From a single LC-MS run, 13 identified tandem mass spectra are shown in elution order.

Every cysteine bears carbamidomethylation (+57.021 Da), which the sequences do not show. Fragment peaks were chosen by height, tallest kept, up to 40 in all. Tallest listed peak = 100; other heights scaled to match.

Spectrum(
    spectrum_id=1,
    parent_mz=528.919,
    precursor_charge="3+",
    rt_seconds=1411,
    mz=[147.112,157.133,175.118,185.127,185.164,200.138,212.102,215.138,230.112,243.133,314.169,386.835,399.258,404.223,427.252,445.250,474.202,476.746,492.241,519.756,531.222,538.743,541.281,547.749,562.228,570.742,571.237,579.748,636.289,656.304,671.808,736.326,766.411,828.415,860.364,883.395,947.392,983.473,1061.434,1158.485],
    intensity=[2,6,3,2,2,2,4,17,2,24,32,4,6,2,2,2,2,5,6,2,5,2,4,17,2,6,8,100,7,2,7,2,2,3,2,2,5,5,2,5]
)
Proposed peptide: LEAIPNSGM[Oxidation]DHTQR
Probability: 0.99
Chemical formula: C64H105N21O24S; Calculated mass: 1583.7362 Da; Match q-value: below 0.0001; Organism: Homo sapiens
Peak assignments: y10²⁺ = 579.748, b3 = 314.169, b2 = 243.133, a2 = 215.138, y10-CH4SO²⁺ = 547.749, y10-NH3²⁺ = 571.237, y11²⁺ = 636.289, y12²⁺ = 671.808, a4 = 399.258, y10-H2O²⁺ = 570.742, internal-AI-CO = 157.133, y10 = 1158.485, y8 = 947.392, y9²⁺ = 531.222, y4 = 541.281, internal-PN = 212.102, y1 = 175.118, b4 = 427.252, internal-AI = 185.127, y9 = 1061.434, internal-TQ = 230.112, y7 = 860.364, y13²⁺ = 736.326, y8²⁺ = 474.202, y3 = 404.223, y8-CH4SO = 883.395, y5 = 656.304

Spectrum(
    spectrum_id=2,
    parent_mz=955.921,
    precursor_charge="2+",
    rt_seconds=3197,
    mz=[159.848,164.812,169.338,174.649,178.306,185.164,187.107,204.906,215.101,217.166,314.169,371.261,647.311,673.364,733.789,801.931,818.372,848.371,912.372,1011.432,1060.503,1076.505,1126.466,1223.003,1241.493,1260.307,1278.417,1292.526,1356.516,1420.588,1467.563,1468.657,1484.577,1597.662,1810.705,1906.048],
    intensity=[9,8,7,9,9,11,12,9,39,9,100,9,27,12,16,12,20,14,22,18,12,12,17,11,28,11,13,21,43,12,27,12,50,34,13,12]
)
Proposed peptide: DVVIQDDDVECTM[Oxidation]VEK
Probability: 0.99
Chemical formula: C77H127N19O33S2; Calculated mass: 1909.8285 Da; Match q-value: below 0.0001
Peak assignments: b3 = 314.169, y12 = 1484.577, y11 = 1356.516, b2 = 215.101, y13 = 1597.662, y10 = 1241.493, y12-NH3 = 1467.563, y7 = 912.372, y11-CH4SO = 1292.526, y8 = 1011.432, y9 = 1126.466, y12-H2O²⁺ = 733.789, y7-CH4SO = 848.371, y12-CH4SO = 1420.588, a2 = 187.107
Likely also present: VDSAATSGYEIGNPPDYR (2+), giving y5 = 647.311, y7 = 818.372, y9 = 1060.503, y13 = 1468.657

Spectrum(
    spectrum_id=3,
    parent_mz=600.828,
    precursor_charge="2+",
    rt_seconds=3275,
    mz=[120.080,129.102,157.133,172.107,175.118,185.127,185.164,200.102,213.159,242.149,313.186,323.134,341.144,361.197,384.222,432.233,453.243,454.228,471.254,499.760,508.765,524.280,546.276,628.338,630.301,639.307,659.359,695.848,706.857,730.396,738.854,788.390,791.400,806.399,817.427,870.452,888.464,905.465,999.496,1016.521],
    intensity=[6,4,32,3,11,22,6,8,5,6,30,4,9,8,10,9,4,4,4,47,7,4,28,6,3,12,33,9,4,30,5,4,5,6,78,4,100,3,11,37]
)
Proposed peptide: ALQASALNAWR
Probability: 0.99
Chemical formula: C53H85N17O15; Calculated mass: 1199.6411 Da; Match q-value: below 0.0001; Organism: Homo sapiens
Peak assignments: y8 = 888.464, y7 = 817.427, y9-H2O²⁺ = 499.760, y9 = 1016.521, y5 = 659.359, a2 = 157.133, y6 = 730.396, b3 = 313.186, y4 = 546.276, b2 = 185.127, y9-NH3 = 999.496, y1 = 175.118, b4 = 384.222, y3 = 432.233, internal-QA = 200.102, y2 = 361.197, y9²⁺ = 508.765, internal-LQ = 242.149, b5-NH3 = 454.228, b5 = 471.254, b6-H2O = 524.280, b5-H2O = 453.243, y8-H2O = 870.452, internal-QA-CO = 172.107

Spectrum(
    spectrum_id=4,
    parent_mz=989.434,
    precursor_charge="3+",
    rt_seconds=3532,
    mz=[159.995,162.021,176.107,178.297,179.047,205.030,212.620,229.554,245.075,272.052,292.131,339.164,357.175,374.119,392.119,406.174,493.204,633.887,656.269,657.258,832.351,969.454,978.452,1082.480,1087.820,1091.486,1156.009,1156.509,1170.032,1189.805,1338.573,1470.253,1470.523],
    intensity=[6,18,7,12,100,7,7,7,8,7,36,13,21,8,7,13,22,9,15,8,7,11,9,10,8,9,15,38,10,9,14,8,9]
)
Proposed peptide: SPATPQAKPDGVTATAADEEEDEYSGGLC
Probability: 0.90
Chemical formula: C122H188N32O52S; Calculated mass: 2965.2771 Da; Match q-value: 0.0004; Organism: Homo sapiens
Peak assignments: y1 = 179.047, b23²⁺ isotope = 1156.509, y2 = 292.131, y5 = 493.204, b4 = 357.175, b23²⁺ = 1156.009, y6 = 656.269, y4 = 406.174, b4-H2O = 339.164, b20²⁺ = 969.454, b22-H2O²⁺ = 1082.480, b22²⁺ = 1091.486, internal-DE = 245.075, internal-DEE = 374.119

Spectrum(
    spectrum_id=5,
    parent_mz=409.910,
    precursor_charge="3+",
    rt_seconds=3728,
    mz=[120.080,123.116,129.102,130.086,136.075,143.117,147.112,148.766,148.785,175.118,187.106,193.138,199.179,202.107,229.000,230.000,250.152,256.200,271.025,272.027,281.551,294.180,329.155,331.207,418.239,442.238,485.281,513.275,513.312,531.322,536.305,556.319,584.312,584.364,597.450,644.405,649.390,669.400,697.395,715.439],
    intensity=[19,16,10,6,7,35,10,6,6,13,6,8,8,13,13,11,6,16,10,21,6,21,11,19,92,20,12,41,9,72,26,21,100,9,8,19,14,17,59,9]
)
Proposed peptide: RGDLAALLSGVR
Probability: 0.99
Chemical formula: C52H94N18O16; Calculated mass: 1226.7095 Da; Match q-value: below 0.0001; Organism: Homo sapiens
Peak assignments: b6 = 584.312, y4 = 418.239, y5 = 531.322, b7 = 697.395, b5 = 513.275, y11²⁺ = 536.305, a6 = 556.319, b4 = 442.238, y3 = 331.207, y6 = 644.405, a7 = 669.400, y1 = 175.118, a5 = 485.281, b3 = 329.155, y5-H2O = 513.312, y7 = 715.439

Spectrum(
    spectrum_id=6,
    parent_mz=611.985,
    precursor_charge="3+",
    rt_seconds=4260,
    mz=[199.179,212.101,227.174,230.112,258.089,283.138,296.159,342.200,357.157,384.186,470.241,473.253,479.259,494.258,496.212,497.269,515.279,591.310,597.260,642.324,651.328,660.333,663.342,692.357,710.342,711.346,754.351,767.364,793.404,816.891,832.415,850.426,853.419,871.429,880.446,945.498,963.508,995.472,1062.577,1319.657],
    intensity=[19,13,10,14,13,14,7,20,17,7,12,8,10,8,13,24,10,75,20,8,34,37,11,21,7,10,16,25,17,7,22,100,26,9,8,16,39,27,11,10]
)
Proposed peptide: GATATLPCVLGTTPPSYK
Probability: 0.99
Chemical formula: C81H132N20O26S; Calculated mass: 1832.9342 Da; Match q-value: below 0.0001; Organism: Homo sapiens
Peak assignments: y8 = 850.426, y5 = 591.310, y9 = 963.508, y12²⁺ = 660.333, y12-H2O²⁺ = 651.328, b9-H2O = 853.419, b6-H2O = 497.269, y8-H2O = 832.415, y6 = 692.357, y7 = 793.404, internal-PCV = 357.157, y9-H2O = 945.498, b8-H2O = 754.351, b3 = 230.112, b4-H2O = 283.138, b3-H2O = 212.101, internal-PC = 258.089, internal-LPCV = 470.241, y10 = 1062.577, b6 = 515.279, y12 = 1319.657, b9 = 871.429, y4 = 494.258, y9-H2O²⁺ = 473.253, y17-NH3²⁺ = 880.446, b5-H2O = 384.186, y5²⁺ = 296.159

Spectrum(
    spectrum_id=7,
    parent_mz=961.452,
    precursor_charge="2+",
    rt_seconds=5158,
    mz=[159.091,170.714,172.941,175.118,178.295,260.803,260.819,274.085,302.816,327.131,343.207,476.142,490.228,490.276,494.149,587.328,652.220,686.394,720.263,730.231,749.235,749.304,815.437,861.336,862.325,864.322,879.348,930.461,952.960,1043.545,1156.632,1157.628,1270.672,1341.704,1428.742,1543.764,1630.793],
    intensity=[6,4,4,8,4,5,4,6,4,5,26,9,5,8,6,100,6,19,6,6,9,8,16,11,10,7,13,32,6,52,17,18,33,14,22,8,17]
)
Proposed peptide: GSM[Oxidation]SDSANILDEVPFPAR
Probability: 0.99
Chemical formula: C81H128N22O30S; Calculated mass: 1920.8887 Da; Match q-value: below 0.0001; Organism: Homo sapiens
Peak assignments: y5 = 587.328, y9 = 1043.545, y11 = 1270.672, y8 = 930.461, y3 = 343.207, y13 = 1428.742, y6 = 686.394, y10 isotope = 1157.628, y15 = 1630.793, y10 = 1156.632, y7 = 815.437, y12 = 1341.704, b9 = 879.348, b9-H2O = 861.336, b9-NH3 = 862.325, b8-NH3 = 749.235, b5-H2O = 476.142, y1 = 175.118, y14 = 1543.764, y4 = 490.276, b3-H2O = 274.085, b5 = 494.149, b7 = 652.220

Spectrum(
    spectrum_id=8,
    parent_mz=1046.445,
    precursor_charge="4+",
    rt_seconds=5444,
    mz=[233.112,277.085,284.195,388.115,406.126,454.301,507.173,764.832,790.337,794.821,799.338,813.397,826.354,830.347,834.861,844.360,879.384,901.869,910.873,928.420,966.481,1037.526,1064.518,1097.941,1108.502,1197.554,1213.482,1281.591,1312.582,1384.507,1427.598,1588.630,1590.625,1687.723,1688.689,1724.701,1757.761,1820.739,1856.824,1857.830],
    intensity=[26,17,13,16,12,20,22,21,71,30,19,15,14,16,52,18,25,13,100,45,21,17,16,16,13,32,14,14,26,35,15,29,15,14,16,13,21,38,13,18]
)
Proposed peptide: LGLGIDEDDPTADDTSAAVTEEM[Oxidation]PPLEGDDDTSRM[Oxidation]EEVD
Probability: 0.90
Chemical formula: C168H264N42O78S2; Calculated mass: 4181.7424 Da; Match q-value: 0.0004; Organism: Homo sapiens
Peak assignments: y16²⁺ = 910.873, b9 = 928.420, y16 = 1820.739, y12 = 1384.507, b12 = 1197.554, b13 = 1312.582, y2 = 233.112, internal-TEEM[Oxidation] = 507.173, b18 = 1757.761, b5 = 454.301, b19 isotope = 1857.830, internal-EM[Oxidation] = 277.085, internal-EEM[Oxidation]-H2O = 388.115, b8 = 813.397, b14 = 1427.598, y21²⁺ = 1213.482, y16-H2O²⁺ = 901.869, b19 = 1856.824, b11-H2O = 1108.502, b3 = 284.195, internal-EEM[Oxidation] = 406.126

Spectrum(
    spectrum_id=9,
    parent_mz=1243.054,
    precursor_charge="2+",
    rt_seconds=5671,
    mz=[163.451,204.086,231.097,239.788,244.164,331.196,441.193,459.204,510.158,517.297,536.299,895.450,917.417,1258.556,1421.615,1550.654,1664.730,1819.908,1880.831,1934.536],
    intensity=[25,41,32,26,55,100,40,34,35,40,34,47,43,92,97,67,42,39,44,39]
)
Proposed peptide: DLTEFSELEYSEM[Oxidation]GSSFSVSPK
Probability: 0.90
Chemical formula: C108H161N23O42S; Calculated mass: 2484.0890 Da; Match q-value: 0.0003; Organism: Homo sapiens
Peak assignments: y3 = 331.196, y13 = 1421.615, y12 = 1258.556, y14 = 1550.654, y2 = 244.164, y9 = 895.450, b8-H2O = 917.417, b4-H2O = 441.193, y5 = 517.297, b4 = 459.204, internal-TE = 231.097

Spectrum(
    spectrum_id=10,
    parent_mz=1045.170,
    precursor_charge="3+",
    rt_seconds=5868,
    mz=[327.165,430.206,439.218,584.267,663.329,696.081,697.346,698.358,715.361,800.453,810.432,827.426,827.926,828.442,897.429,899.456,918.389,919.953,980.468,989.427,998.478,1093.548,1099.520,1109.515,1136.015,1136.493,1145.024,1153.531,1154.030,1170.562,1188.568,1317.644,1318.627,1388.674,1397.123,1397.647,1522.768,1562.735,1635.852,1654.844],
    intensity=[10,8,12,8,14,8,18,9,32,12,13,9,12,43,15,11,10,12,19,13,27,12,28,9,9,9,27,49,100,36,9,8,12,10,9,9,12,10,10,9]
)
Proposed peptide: LGGSAESLIPGFQSTQGDAFATTSFSAGTAEK
Probability: 0.90
Chemical formula: C136H209N35O50; Calculated mass: 3132.4888 Da; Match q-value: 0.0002; Organism: Homo sapiens
Peak assignments: y23²⁺ isotope = 1154.030, y23²⁺ = 1153.531, b9 = 828.442, y12 = 1170.562, b8 = 715.361, y11 = 1099.520, y10 = 998.478, y23-NH3²⁺ = 1145.024, y10-H2O = 980.468, b8-H2O = 697.346, y9 = 897.429, y7 = 663.329, b9-H2O = 810.432, a9 = 800.453, y14 = 1388.674, internal-PGFQ = 430.206, b7-H2O = 584.267

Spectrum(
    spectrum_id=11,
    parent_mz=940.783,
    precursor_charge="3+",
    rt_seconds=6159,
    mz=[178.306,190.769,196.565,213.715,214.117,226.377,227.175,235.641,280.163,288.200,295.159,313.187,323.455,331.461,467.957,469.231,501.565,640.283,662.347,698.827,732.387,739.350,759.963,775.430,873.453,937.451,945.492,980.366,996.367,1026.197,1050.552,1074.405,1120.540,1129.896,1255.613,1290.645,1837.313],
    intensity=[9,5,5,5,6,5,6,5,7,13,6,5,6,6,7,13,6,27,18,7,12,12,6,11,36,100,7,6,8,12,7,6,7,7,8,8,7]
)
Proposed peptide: TTFVNVIASGQFNEDM[Oxidation]IPTVGFNM[Oxidation]R
Probability: 0.90
Chemical formula: C123H190N32O40S2; Calculated mass: 2819.3259 Da; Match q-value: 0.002; Organism: Homo sapiens
Peak assignments: y8 = 937.451, y8-CH4SO = 873.453, y5 = 640.283, b6 = 662.347, y8²⁺ = 469.231, y6 = 739.350, b7 = 775.430, internal-VN = 214.117, internal-VNV = 313.187

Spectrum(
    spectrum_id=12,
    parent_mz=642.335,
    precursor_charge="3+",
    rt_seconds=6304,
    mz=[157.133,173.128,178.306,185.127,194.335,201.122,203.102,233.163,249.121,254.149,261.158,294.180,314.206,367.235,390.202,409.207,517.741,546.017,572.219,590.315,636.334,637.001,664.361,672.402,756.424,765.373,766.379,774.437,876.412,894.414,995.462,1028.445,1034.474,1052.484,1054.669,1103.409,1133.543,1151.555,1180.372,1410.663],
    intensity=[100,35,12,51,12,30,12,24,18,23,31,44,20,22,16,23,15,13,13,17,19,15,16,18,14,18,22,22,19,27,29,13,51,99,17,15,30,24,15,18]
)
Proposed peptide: ALSILFEVGTEENLDFK
Probability: 0.99
Chemical formula: C88H137N19O29; Calculated mass: 1923.9830 Da; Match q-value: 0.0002; Organism: Homo sapiens
Peak assignments: a2 = 157.133, y9 = 1052.484, y9-H2O = 1034.474, b2 = 185.127, y2 = 294.180, internal-LS-CO = 173.128, internal-LF = 261.158, y10-H2O = 1133.543, internal-LS = 201.122, y8 = 995.462, y7 = 894.414, internal-LF-CO = 233.163, y10 = 1151.555, b3-H2O = 254.149, y3 = 409.207, b4-H2O = 367.235, b7 = 774.437, internal-LSI = 314.206, y7-H2O = 876.412, y5 = 636.334, y6 = 765.373, internal-LFE = 390.202, y9-H2O²⁺ = 517.741, b7-H2O = 756.424

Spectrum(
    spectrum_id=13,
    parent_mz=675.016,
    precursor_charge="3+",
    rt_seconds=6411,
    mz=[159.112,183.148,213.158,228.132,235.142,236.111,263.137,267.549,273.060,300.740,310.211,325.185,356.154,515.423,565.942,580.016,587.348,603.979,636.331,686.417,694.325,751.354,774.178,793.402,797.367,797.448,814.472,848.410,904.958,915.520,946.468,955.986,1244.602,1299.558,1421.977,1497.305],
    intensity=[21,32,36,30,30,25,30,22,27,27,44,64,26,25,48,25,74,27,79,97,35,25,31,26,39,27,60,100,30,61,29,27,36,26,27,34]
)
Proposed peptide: [Gln->pyro-Glu]-QSPINIDEDLTQVNVNLK
Probability: 0.90
Chemical formula: C87H143N23O32; Calculated mass: 2022.0269 Da; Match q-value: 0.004; Organism: Homo sapiens
Peak assignments: y6 = 686.417, b6 = 636.331, y5 = 587.348, internal-PIN = 325.185, y8 = 915.520, y7 = 814.472, y7-NH3 = 797.448, b7 = 751.354

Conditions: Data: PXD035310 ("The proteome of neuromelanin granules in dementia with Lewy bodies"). This sample is of Homo sapiens origin. Digest: trypsin. The mass spectrometer used was Orbitrap Fusion Lumos, with HCD as the fragmentation method.